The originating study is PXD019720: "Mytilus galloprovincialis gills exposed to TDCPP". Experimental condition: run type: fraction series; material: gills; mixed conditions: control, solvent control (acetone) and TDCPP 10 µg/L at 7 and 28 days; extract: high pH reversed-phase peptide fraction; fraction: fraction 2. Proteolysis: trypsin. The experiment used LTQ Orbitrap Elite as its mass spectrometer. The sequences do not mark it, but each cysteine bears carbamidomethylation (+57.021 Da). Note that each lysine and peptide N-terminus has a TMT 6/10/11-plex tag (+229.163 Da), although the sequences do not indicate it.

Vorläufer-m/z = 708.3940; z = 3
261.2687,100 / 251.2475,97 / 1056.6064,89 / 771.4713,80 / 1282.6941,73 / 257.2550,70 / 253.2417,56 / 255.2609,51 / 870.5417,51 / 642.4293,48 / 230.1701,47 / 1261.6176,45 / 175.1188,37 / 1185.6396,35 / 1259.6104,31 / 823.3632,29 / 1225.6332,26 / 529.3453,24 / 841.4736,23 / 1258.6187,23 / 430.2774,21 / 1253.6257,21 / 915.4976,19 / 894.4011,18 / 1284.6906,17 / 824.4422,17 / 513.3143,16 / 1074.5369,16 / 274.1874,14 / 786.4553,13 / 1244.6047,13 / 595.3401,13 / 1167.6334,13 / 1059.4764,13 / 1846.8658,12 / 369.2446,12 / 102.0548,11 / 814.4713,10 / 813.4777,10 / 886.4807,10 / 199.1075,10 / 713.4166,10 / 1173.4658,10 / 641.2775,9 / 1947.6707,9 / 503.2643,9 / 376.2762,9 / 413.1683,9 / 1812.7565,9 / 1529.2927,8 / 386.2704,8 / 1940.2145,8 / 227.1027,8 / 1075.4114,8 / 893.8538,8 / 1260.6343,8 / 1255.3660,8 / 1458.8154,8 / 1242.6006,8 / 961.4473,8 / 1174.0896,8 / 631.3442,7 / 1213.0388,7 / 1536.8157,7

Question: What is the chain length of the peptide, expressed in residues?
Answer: Its length is 17 residues.

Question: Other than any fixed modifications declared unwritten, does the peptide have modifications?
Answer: The answer is no.

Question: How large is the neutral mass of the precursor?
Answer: 2122.160 Da = 3 × (m/z − 1.00728).

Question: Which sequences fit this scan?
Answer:
1. RPETQPEGEVEIVGVVR, probability 0.99

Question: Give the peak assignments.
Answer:
175.1188,y1
274.1874,y2
430.2774,y4
529.3453,y5
642.4293,y6
771.4713,y7
870.5417,y8
1056.6064,y10
1185.6396,y11
1282.6941,y12
386.2704,b1
713.4166,b4
841.4736,b5
1253.6257,b9
1167.6334,y11-H2O
595.3401,b3-NH3
824.4422,b5-NH3
813.4777,a5
1225.6332,a9
413.1683,PEGE internal
641.2775,PEGEVE internal
102.0548,immonium E
230.1701,cleaved tag

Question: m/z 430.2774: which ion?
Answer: mz=430.2774; ion=y4; description=the last 4 residues (GVVR), charge 1+

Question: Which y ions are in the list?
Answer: y1, y2, y4, y5, y6, y7, y8, y10, y11 and y12.

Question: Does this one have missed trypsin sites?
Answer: No.